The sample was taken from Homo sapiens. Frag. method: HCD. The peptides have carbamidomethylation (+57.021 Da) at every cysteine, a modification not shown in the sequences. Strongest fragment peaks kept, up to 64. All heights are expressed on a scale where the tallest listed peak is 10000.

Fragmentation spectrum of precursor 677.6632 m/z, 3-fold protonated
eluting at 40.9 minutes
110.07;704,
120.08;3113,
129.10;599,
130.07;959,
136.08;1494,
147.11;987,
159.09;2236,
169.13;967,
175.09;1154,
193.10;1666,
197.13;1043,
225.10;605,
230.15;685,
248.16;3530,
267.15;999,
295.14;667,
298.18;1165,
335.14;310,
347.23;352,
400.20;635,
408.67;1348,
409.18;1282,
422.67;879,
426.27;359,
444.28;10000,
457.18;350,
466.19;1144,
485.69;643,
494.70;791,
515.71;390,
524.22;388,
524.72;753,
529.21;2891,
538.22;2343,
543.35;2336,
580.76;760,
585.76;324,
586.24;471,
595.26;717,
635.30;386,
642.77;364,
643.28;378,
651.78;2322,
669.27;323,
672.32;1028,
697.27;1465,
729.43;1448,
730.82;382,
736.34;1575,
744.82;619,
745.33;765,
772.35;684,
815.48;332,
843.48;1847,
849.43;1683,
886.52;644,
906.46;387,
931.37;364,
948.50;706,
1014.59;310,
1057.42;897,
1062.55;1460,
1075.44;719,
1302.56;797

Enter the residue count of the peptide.
Residue count: 18.

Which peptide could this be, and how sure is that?
* GYDHSHFSGSLNWVPVTK (99%)

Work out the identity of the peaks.
y4 at 444.28; y2 at 248.16; imm F at 120.08; b10-H2O++ at 529.21; b10++ at 538.22; y5 at 543.35; b12++ at 651.78; imm W at 159.09; y7 at 843.48; a2 at 193.10; imm Y at 136.08; b6 at 697.27; y6 at 729.43; int PVT at 298.18; b8++ at 466.19; int VP at 197.13; y1 at 147.11; int VP-CO at 169.13; b10-H2O at 1057.42; b7++ at 422.67; b12 at 1302.56; b9++ at 494.70; b10 at 1075.44; imm H at 110.07; y2-H2O at 230.15; b9-H2O++ at 485.69; int NWV at 400.20; b13++ at 744.82; int HS at 225.10; y1-H2O at 129.10; b12-H2O++ isotope at 643.28; b8 at 931.37; b12-H2O++ at 642.77; y4-H2O at 426.27; y3 at 347.23; b8-H2O++ at 457.18; b11-H2O++ at 585.76; a6 at 669.27

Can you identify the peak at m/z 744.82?
m/z 744.82 = b13++; the first 13 residues (GYDHSHFSGSLNW), charge 2+.

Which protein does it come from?
Cathepsin E (CTSE, P14091), residues 235 to 252.

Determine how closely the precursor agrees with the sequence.
The calculated value is m/z 677.6622, and the resulting error is +1.5 ppm.